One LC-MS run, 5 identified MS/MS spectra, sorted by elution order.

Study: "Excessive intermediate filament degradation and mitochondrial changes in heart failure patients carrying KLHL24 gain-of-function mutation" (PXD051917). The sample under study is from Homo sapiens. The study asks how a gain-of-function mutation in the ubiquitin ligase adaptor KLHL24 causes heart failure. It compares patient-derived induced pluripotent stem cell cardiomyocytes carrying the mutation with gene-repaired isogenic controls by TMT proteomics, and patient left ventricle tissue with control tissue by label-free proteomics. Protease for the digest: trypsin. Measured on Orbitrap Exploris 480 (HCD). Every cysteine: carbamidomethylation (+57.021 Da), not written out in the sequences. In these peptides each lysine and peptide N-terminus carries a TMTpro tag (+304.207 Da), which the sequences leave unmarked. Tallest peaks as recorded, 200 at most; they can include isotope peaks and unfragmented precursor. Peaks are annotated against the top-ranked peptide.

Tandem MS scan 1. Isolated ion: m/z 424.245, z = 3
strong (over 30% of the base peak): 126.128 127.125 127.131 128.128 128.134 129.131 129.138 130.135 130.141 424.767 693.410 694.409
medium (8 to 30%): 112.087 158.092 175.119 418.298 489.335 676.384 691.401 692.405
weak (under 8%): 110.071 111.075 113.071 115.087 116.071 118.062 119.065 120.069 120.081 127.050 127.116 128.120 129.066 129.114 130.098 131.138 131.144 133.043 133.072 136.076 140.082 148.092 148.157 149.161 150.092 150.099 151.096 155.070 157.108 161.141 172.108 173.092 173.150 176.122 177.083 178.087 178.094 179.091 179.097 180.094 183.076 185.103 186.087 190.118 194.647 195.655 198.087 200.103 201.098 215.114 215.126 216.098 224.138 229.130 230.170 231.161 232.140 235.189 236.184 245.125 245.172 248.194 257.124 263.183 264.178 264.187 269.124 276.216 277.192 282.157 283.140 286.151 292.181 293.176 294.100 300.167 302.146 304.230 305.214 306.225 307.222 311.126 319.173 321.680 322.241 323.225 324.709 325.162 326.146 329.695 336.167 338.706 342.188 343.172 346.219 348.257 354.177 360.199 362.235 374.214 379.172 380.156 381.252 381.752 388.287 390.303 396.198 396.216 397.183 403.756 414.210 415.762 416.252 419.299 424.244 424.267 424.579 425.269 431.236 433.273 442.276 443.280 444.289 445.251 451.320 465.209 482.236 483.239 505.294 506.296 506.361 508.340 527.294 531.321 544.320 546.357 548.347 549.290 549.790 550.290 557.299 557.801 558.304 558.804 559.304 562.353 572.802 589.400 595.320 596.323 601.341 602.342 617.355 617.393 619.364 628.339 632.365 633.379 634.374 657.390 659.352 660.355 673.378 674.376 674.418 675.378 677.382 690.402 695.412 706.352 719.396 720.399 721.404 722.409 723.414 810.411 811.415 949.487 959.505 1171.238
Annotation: 175.119 is y1 +R; 319.173 is y3 +GS; 482.236 is y4 +Y; 595.320 is y5 +I; 810.411 is y7 +SQ; 231.161 is b1++ +R; 548.347 is b2 +S; 338.706 is b3++ +Q; 505.294 is b6++ +IYG; 157.108 is y1-H2O; 158.092 is y1-NH3; 245.125 is y2-NH3; 302.146 is y3-NH3; 465.209 is y4-NH3; 706.352 is y6-NH3; 531.321 is b2-NH3; 424.244 is p+++; 112.087 is imm. R-NH3; 129.114 is imm. R; 136.076 is imm. Y; 305.214 is cleaved tag; 126.128 is reporter; 127.125 is reporter; 127.131 is reporter; 128.128 is reporter; 128.134 is reporter; 129.131 is reporter; 129.138 is reporter; 130.135 is reporter; 130.141 is reporter; 131.138 is reporter; 131.144 is reporter; 176.122 is y1 13C; 424.579 is p+++ 13C; 483.239 is y4 13C; 596.323 is y5 13C; 811.415 is y7 13C
Shortlist:
- RSQIYGSR (probable, 90%)
Cleavages seen: 7 of 7
Residues whose order the peaks leave open: none

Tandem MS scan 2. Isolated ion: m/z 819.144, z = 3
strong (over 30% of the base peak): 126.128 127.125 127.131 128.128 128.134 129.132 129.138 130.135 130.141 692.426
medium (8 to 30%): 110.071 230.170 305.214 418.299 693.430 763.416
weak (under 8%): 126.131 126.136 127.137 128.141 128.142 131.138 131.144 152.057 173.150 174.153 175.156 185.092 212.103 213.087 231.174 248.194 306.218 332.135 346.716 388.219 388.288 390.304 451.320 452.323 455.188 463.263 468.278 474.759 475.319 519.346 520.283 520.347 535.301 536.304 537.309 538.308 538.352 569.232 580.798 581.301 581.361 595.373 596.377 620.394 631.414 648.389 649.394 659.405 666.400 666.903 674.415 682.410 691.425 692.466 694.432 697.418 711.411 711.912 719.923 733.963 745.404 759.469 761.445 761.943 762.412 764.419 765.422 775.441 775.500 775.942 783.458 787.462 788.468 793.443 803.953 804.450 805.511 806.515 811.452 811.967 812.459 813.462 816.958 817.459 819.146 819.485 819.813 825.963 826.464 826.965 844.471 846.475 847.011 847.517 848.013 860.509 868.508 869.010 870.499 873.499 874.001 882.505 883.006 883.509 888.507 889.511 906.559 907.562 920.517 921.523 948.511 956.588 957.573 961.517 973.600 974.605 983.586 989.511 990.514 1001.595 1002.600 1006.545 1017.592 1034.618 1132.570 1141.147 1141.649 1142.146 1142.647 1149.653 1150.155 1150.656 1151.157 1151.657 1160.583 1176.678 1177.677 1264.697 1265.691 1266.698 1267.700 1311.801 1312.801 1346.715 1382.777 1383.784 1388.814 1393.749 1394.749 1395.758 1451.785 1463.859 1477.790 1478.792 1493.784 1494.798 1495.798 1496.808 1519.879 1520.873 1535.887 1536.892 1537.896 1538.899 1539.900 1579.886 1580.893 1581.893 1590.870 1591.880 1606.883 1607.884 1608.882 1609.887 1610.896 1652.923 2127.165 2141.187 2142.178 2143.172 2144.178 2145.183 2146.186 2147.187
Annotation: 451.320 is y1 +K; 538.352 is y2 +S; 595.373 is y3 +G; 692.426 is y4 +P; 346.716 is y4++; 805.511 is y5 +L; 906.559 is y6 +T; 1034.618 is y7 +Q; 733.963 is y8++ +K; 847.011 is y10++ +PE; 418.299 is b1 +L; 519.346 is b2 +T; 648.389 is b3 +E; 763.416 is b4 +D; 989.511 is b6 +PE; 711.411 is b7++ +K; 775.441 is b8++ +Q; 825.963 is b9++ +T; 882.505 is b10++ +L; 674.415 is y4-H2O; 1017.592 is y7-NH3; 745.404 is b4-H2O; 816.958 is b9-H2O++; 873.499 is b10-H2O++; 390.304 is a1; 620.394 is a3; 961.517 is a6; 819.146 is p+++; 185.092 is int DP-CO; 213.087 is int DP; 659.405 is int PEK; 775.500 is int KQTL; 787.462 is int PEKQ; 888.507 is int PEKQT; 1001.595 is int PEKQTL; 305.214 is cleaved tag; 126.128 is reporter; 126.131 is reporter; 126.136 is reporter; 127.125 is reporter; 127.131 is reporter; 127.137 is reporter; 128.128 is reporter; 128.134 is reporter; 128.141 is reporter; 128.142 is reporter; 129.132 is reporter; 129.138 is reporter; 130.135 is reporter; 130.141 is reporter; 131.138 is reporter; 131.144 is reporter; 306.218 is cleaved tag 13C; 452.323 is y1 13C; 520.347 is b2 13C; 596.377 is y3 13C; 649.394 is b3 13C; 693.430 is y4 13C; 694.432 is y4 13C2; 711.912 is b7++ 13C; 764.419 is b4 13C; 765.422 is b4 13C2; 775.942 is b8++ 13C; 788.468 is int PEKQ 13C; 806.515 is y5 13C; 817.459 is b9-H2O++ 13C; 819.485 is p+++ 13C; 819.813 is p+++ 13C2; 826.464 is b9++ 13C; 826.965 is b9++ 13C2; 847.517 is y10++ 13C; 848.013 is y10++ 13C2; 874.001 is b10-H2O++ 13C; 883.006 is b10++ 13C; 883.509 is b10++ 13C2; 889.511 is int PEKQT 13C; 907.562 is y6 13C; 990.514 is b6 13C; 1002.600 is int PEKQTL 13C
Shortlist:
- LTEDPEKQTLPGSK (secure, 99%)
Cleavages seen: 12 of 13
Residues whose order the peaks leave open: P5-E6

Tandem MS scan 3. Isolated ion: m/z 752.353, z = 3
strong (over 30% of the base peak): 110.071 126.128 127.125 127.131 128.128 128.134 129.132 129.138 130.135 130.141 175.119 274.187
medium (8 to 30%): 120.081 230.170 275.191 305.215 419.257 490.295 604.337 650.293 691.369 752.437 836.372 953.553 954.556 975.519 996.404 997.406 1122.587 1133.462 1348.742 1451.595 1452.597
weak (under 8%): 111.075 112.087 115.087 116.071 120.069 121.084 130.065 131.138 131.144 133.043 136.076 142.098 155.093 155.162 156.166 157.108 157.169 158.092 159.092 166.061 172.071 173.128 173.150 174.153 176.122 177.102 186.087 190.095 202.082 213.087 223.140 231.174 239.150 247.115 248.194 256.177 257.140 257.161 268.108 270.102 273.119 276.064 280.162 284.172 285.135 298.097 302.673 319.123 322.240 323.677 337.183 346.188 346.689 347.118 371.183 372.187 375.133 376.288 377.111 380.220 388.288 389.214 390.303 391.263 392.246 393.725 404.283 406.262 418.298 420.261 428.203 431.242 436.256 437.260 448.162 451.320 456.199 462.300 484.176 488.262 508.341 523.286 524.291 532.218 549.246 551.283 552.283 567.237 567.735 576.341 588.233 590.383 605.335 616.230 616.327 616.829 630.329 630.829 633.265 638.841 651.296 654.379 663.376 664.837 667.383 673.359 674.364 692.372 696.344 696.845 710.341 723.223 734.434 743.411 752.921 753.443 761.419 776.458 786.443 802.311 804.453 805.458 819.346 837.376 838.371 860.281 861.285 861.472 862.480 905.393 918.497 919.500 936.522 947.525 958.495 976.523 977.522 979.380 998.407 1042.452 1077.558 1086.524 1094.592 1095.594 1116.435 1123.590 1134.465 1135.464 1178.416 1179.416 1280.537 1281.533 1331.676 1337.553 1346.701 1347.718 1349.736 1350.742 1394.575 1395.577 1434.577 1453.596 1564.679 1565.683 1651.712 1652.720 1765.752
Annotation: 175.119 is y1 +R; 274.187 is y2 +V; 389.214 is y3 +D; 549.246 is y4 +C; 650.293 is y5 +T; 836.372 is y6 +W; 996.404 is y7 +C; 1133.462 is y8 +H; 567.237 is y8++; 1280.537 is y9 +F; 1337.553 is y10 +G; 1394.575 is y11 +G; 1451.595 is y12 +G; 1564.679 is y13 +L; 1651.712 is y14 +S; 1765.752 is y15 +N; 419.257 is b1 +N; 490.295 is b2 +A; 604.337 is b3 +N; 691.369 is b4 +S; 804.453 is b5 +L; 861.472 is b6 +G; 918.497 is b7 +G; 975.519 is b8 +G; 1122.587 is b9 +F; 630.329 is b10++ +H; 710.341 is b11++ +C; 157.108 is y1-H2O; 158.092 is y1-NH3; 256.177 is y2-H2O; 257.161 is y2-NH3; 372.187 is y3-NH3; 532.218 is y4-NH3; 633.265 is y5-NH3; 819.346 is y6-NH3; 979.380 is y7-NH3; 1116.435 is y8-NH3; 1434.577 is y12-NH3; 673.359 is b4-H2O; 786.443 is b5-H2O; 958.495 is b8-NH3; 391.263 is a1; 462.300 is a2; 576.341 is a3; 663.376 is a4; 776.458 is a5; 947.525 is a8; 1094.592 is a9; 172.071 is int GGG; 186.087 is int AN; 202.082 is int NS; 257.140 is int FH-CO; 270.102 is int HC-CO; 273.119 is int ANS; 276.064 is int CD; 285.135 is int FH; 298.097 is int HC; 319.123 is int CW-CO; 347.118 is int CW; 375.133 is int CDV; 377.111 is int TCD; 448.162 is int CWT; 484.176 is int HCW; 110.071 is imm. H; 112.087 is imm. R-NH3; 120.081 is imm. F; 133.043 is imm. C(cam); 159.092 is imm. W; 305.215 is cleaved tag; 126.128 is reporter; 127.125 is reporter; 127.131 is reporter; 128.128 is reporter; 128.134 is reporter; 129.132 is reporter; 129.138 is reporter; 130.135 is reporter; 130.141 is reporter; 131.138 is reporter; 131.144 is reporter; 111.075 is imm. H 13C; 121.084 is imm. F 13C; 176.122 is y1 13C; 275.191 is y2 13C; 420.261 is b1 13C; 567.735 is y8++ 13C; 605.335 is b3 13C; 630.829 is b10++ 13C; 651.296 is y5 13C; 674.364 is b4-H2O 13C; 692.372 is b4 13C; 805.458 is b5 13C; 837.376 is y6 13C; 838.371 is y6 13C2; 862.480 is b6 13C; 919.500 is b7 13C; 976.523 is b8 13C; 977.522 is b8 13C2; 997.406 is y7 13C; 998.407 is y7 13C2; 1095.594 is a9 13C; 1123.590 is b9 13C; 1134.465 is y8 13C; 1135.464 is y8 13C2; 1281.533 is y9 13C; 1395.577 is y11 13C; 1452.597 is y12 13C; 1453.596 is y12 13C2; 1565.683 is y13 13C; 1652.720 is y14 13C
Shortlist:
- NANSLGGGFHCWTCDVR (secure, 99%)
Cleavages seen: 16 of 16
Residues whose order the peaks leave open: none

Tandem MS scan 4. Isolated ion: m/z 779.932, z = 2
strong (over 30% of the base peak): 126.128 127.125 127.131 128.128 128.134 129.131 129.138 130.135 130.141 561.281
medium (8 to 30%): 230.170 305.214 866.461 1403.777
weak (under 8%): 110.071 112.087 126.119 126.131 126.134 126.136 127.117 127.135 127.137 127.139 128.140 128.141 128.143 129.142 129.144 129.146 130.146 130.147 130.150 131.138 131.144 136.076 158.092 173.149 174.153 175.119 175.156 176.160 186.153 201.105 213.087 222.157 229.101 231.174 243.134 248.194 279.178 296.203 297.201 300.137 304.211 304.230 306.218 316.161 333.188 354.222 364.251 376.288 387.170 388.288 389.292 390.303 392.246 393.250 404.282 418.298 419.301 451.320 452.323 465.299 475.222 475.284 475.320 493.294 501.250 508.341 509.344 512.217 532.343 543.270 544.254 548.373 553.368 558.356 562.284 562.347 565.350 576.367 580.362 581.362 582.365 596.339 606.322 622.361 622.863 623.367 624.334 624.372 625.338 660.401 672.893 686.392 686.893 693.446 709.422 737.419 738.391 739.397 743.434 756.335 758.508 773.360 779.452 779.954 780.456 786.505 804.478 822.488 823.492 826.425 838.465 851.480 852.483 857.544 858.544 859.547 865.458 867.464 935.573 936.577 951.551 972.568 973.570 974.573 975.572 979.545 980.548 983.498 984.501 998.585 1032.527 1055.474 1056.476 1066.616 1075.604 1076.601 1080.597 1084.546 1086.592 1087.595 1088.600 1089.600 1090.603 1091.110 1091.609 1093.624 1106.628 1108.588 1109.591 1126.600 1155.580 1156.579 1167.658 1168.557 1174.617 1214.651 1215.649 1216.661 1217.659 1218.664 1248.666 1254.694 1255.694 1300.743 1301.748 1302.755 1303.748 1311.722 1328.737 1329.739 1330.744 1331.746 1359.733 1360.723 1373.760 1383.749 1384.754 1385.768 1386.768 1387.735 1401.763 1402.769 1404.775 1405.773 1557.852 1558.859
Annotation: 175.119 is y1 +R; 333.188 is y3 +AS; 561.281 is y5 +PM; 773.360 is y7 +PD; 983.498 is y9 +PL; 1084.546 is y10 +T; 1155.580 is y11 +A; 404.282 is b1 +V; 475.320 is b2 +A; 576.367 is b3 +T; 786.505 is b5 +PL; 998.585 is b7 +PD; 1384.754 is b11; 158.092 is y1-NH3; 316.161 is y3-NH3; 543.270 is y5-H2O; 544.254 is y5-NH3; 756.335 is y7-NH3; 558.356 is b3-H2O; 376.288 is a1; 548.373 is a3; 758.508 is a5; 1558.859 is p; 300.137 is int PMA; 387.170 is int PMAS; 512.217 is int PDPMA; 112.087 is imm. R-NH3; 305.214 is cleaved tag; 126.119 is reporter; 126.128 is reporter; 126.131 is reporter; 126.134 is reporter; 126.136 is reporter; 127.125 is reporter; 127.131 is reporter; 127.135 is reporter; 127.137 is reporter; 127.139 is reporter; 128.128 is reporter; 128.134 is reporter; 128.140 is reporter; 128.141 is reporter; 128.143 is reporter; 129.131 is reporter; 129.138 is reporter; 129.142 is reporter; 129.144 is reporter; 130.135 is reporter; 130.141 is reporter; 130.146 is reporter; 130.147 is reporter; 131.138 is reporter; 131.144 is reporter; 306.218 is cleaved tag 13C; 562.284 is y5 13C; 984.501 is y9 13C; 1156.579 is y11 13C
Shortlist:
- VATPLPDPMASR (secure, 99%)
Cleavages seen: 7 of 11
Residues whose order the peaks leave open: P4-L5, P6-D7, P8-M9, A10-S11

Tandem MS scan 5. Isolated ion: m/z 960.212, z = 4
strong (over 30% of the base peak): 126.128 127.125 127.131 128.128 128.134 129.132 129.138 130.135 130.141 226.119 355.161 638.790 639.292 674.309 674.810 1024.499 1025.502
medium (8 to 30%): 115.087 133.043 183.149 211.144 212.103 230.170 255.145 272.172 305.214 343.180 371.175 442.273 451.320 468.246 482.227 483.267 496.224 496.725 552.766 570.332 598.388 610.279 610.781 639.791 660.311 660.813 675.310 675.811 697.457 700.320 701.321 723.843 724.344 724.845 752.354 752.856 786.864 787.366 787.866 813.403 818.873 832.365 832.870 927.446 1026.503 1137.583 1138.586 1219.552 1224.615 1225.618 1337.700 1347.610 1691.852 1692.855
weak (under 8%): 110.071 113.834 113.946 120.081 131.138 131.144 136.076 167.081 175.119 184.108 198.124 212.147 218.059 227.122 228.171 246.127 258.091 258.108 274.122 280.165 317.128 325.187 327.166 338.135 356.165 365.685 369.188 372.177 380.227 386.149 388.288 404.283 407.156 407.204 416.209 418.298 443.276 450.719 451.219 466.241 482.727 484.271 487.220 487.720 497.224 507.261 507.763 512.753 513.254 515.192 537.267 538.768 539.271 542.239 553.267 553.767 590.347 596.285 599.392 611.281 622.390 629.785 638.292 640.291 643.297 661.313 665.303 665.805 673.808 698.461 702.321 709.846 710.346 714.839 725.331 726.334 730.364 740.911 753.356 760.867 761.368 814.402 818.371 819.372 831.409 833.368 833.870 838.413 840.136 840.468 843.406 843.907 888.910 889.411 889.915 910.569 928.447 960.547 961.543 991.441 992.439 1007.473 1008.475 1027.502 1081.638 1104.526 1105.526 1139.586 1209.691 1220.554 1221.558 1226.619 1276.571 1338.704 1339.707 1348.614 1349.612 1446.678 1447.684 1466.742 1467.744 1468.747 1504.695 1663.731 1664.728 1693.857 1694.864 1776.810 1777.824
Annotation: 175.119 is y1 +R; 272.172 is y2 +P; 483.267 is y4 +PN; 643.297 is y5 +C; 700.320 is y6 +G; 813.403 is y7 +L; 407.204 is y7++; 927.446 is y8 +N; 1024.499 is y9 +P; 512.753 is y9++; 1137.583 is y10 +L; 1224.615 is y11 +S; 1337.700 is y12 +L; 1466.742 is y13 +E; 1691.852 is y15 +PQ; 442.273 is b1 +H; 570.332 is b2 +Q; 730.364 is b3 +C; 365.685 is b3++; 831.409 is b4 +T; 416.209 is b4++; 991.441 is b5 +C; 496.224 is b5++; 1104.526 is b6 +I; 552.766 is b6++; 1219.552 is b7 +D; 610.279 is b7++; 1276.571 is b8 +G; 638.790 is b8++; 1347.610 is b9 +A; 674.309 is b9++; 1446.678 is b10 +V; 723.843 is b10++; 752.354 is b11++ +G; 1663.731 is b12 +C; 832.365 is b12++; 1776.810 is b13 +I; 888.910 is b13++; 255.145 is y2-NH3; 369.188 is y3-NH3; 466.241 is y4-NH3; 1007.473 is y9-NH3; 487.220 is b5-H2O++; 629.785 is b8-H2O++; 665.303 is b9-H2O++; 714.839 is b10-H2O++; 1504.695 is b24-NH3++; 183.149 is int IP-CO; 184.108 is int PN-CO; 198.124 is int PQ-CO; 211.144 is int IP; 212.103 is int PN; 218.059 is int GC; 226.119 is int PQ; 246.127 is int CI-CO; 258.091 is int CP; 258.108 is int QE; 274.122 is int CI; 317.128 is int VGC; 325.187 is int LPN; 355.161 is int PQE; 371.175 is int CIP; 386.149 is int CPQ; 468.246 is int PQEL; 515.192 is int CPQE; 542.239 is int PNLGC; 596.285 is int PLCPQ; 639.292 is int PNLGCP; 725.331 is int PLCPQE; 110.071 is imm. H; 133.043 is imm. C(cam); 305.214 is cleaved tag; 126.128 is reporter; 127.125 is reporter; 127.131 is reporter; 128.128 is reporter; 128.134 is reporter; 129.132 is reporter; 129.138 is reporter; 130.135 is reporter; 130.141 is reporter; 131.138 is reporter; 131.144 is reporter; 212.147 is int IP 13C; 227.122 is int PQ 13C; 356.165 is int PQE 13C; 372.177 is int CIP 13C; 443.276 is b1 13C; 484.271 is y4 13C; 487.720 is b5-H2O++ 13C; 496.725 is b5++ 13C; 497.224 is b5++ 13C2; 513.254 is y9++ 13C; 553.267 is b6++ 13C; 553.767 is b6++ 13C2; 610.781 is b7++ 13C; 611.281 is b7++ 13C2; 640.291 is int PNLGCP 13C; 665.805 is b9-H2O++ 13C; 674.810 is b9++ 13C; 675.310 is b9++ 13C2; 675.811 is b9++ 13C3; 701.321 is y6 13C; 702.321 is y6 13C2; 724.344 is b10++ 13C; 724.845 is b10++ 13C2; 726.334 is int PLCPQE 13C; 752.856 is b11++ 13C; 753.356 is b11++ 13C2; 814.402 is y7 13C; 832.870 is b12++ 13C; 833.368 is b12++ 13C2; 833.870 is b12++ 13C3; 889.411 is b13++ 13C; 889.915 is b13++ 13C2; 928.447 is y8 13C; 992.439 is b5 13C; 1008.475 is y9-NH3 13C; 1025.502 is y9 13C; 1026.503 is y9 13C2; 1027.502 is y9 13C3; 1105.526 is b6 13C; 1138.586 is y10 13C; 1139.586 is y10 13C2; 1220.554 is b7 13C; 1221.558 is b7 13C2; 1225.618 is y11 13C; 1226.619 is y11 13C2; 1338.704 is y12 13C; 1339.707 is y12 13C2; 1348.614 is b9 13C; 1349.612 is b9 13C2; 1447.684 is b10 13C; 1467.744 is y13 13C; 1468.747 is y13 13C2; 1664.728 is b12 13C; 1692.855 is y15 13C; 1693.857 is y15 13C2; 1694.864 is y15 13C3; 1777.824 is b13 13C
Shortlist:
- HQCTCIDGAVGCIPLCPQELSLPNLGCPNPR (secure, 99%)
Cleavages seen: 26 of 30
Residues whose order the peaks leave open: P14-C16, P17-Q18, P28-N29